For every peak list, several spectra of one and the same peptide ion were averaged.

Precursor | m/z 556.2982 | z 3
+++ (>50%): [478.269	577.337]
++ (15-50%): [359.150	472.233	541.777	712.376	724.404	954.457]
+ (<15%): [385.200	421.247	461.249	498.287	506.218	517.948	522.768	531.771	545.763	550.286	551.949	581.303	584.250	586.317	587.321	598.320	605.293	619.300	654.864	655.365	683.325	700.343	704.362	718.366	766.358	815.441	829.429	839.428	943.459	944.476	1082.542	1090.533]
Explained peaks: 359.150 -> b3+; 421.247 -> y3+; 461.249 -> y4-NH3+; 472.233 -> b4+; 478.269 -> y4+; 506.218 -> int KDDF; 517.948 -> y13+++; 541.777 -> y9++; 545.763 -> b9++; 550.286 -> prec-H2O+++; 577.337 -> y5+; 598.320 -> y10++; 654.864 -> y11++; 655.365 -> y11++ isotope; 712.376 -> y12++; 724.404 -> y6+; 839.428 -> y7+; 943.459 -> b8+; 944.476 -> b8+ isotope; 954.457 -> y8+; 1082.542 -> y9+; 1090.533 -> b9+
Candidate sequences:
  DKDLIKDDFVGFVR (99%)
Chemical formula: C76H119N19O23
Calculated monoisotopic mass: 1665.8726 Da
Bond coverage: 11 of 13
Stretches of unproven order: F12-R14

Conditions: Sample origin: Zea mays. The spectra were recorded with CID fragmentation.